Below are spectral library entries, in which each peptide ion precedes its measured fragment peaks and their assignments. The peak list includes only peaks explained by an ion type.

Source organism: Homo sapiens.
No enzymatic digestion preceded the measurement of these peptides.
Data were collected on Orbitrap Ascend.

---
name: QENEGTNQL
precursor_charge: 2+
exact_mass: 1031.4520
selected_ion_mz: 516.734
peaks:
  - [241.082, 497, "b_2-NH3"]
  - [242.150, 680, "y_2-H2O"]
  - [243.109, 283, "internal-NQ"]
  - [243.134, 940, "y_2-NH3"]
  - [258.109, 243, "b_2"]
  - [355.124, 579, "b_3-NH3"]
  - [372.153, 244, "b_3"]
  - [483.185, 282, "b_4-H2O"]
  - [484.169, 298, "b_4-NH3"]
  - [501.196, 419, "b_4"]
  - [540.206, 423, "b_5-H2O"]
  - [541.192, 245, "b_5-NH3"]
  - [558.215, 456, "b_5"]
  - [641.251, 999, "b_6-H2O"]
  - [659.262, 286, "b_6"]
  - [755.295, 996, "b_7-H2O"]
  - [756.278, 272, "b_7-NH3"]
  - [883.354, 677, "b_8-H2O"]
  - [884.335, 259, "b_8-NH3"]
Assignment confidence: secure